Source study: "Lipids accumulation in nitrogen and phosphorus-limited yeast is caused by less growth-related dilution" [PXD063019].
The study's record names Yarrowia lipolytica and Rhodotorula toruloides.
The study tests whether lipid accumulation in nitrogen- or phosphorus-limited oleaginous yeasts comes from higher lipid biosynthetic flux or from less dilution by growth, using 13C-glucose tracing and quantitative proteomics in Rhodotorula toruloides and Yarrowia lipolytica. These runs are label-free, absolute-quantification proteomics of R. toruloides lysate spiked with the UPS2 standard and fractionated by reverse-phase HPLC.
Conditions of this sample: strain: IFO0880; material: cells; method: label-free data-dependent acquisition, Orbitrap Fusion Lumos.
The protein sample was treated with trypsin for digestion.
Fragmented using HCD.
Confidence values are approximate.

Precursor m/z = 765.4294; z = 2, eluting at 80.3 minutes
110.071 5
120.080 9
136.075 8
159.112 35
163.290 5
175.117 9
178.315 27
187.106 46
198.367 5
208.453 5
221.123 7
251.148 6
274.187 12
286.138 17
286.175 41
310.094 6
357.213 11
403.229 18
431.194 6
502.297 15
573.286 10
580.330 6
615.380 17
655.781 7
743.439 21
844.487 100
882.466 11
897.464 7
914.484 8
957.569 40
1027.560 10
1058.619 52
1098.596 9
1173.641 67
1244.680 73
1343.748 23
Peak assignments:
y(7): 844.487
y(11): 1244.680
y(10): 1173.641
y(9): 1058.619
b(2): 187.106
b(3): 286.175
y(8): 957.569
a(2): 159.112
y(12): 1343.748
y(6): 743.439
y(3): 403.229
y(5): 615.380
internal VAD: 286.138
y(4): 502.297
y(2): 274.187
b(4): 357.213
b(6): 573.286
y(1): 175.117
b(9)-H2O: 897.464
Best hit: SVVADTITQIVEVR (almost certain, 99%)
Modified residues: none | Monoisotopic mass: 1528.8461 Da | Precursor error: -1.2 ppm | Intensity explained: 82% | Backbone bonds with an ion: 12 of 13 | Order taken from the database: S1-V2